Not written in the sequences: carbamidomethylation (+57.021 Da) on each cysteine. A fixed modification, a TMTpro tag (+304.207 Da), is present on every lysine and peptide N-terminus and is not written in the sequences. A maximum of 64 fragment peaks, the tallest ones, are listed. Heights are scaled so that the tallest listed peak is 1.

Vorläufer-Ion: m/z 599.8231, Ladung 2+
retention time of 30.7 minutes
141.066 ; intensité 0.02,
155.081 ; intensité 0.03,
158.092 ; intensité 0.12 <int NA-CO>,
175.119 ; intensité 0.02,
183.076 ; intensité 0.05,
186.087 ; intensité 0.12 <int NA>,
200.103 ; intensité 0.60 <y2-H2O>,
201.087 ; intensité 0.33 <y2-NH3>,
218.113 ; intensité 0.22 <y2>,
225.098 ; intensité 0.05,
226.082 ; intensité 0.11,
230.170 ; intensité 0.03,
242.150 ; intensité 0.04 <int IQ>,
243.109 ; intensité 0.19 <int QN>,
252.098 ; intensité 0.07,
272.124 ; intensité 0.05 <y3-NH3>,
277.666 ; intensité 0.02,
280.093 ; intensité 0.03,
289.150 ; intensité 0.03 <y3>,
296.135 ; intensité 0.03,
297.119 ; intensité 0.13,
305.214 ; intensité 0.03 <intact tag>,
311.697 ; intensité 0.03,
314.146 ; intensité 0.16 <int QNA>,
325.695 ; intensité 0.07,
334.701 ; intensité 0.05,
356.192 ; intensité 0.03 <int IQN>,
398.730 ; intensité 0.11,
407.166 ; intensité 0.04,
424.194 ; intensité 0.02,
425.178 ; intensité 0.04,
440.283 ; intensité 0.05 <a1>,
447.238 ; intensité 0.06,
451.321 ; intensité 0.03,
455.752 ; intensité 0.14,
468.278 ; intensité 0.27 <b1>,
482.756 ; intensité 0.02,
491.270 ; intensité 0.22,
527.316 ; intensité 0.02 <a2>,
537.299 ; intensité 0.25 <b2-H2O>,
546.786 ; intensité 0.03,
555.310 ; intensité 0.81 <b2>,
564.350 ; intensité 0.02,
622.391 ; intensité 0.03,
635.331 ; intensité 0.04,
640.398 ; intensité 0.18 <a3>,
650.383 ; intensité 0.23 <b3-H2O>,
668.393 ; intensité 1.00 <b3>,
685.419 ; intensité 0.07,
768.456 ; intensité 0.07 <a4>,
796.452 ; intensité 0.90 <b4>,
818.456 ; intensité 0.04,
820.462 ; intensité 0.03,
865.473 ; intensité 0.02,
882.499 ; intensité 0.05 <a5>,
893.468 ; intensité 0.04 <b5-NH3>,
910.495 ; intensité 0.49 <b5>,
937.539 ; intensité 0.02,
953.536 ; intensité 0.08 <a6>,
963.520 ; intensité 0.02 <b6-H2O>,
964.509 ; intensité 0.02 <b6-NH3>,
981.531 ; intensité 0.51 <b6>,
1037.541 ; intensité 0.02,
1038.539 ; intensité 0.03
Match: YSIQNAQA (prob. 99%)
Formula: C46[13C]7H84N12[15N]2O17
Explained intensity: 80%
Bonds covered: 6 of 7
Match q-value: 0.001
Order not fixed by the main ion series: Q7-A8

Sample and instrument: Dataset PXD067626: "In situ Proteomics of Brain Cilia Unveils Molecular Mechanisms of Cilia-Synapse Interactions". The sample derives from Mus musculus. Recorded for this sample: extract: streptavidin-enriched biotinylated proteins; fraction: fraction 4. The peptides result from digestion with trypsin. Fragmentation method: HCD.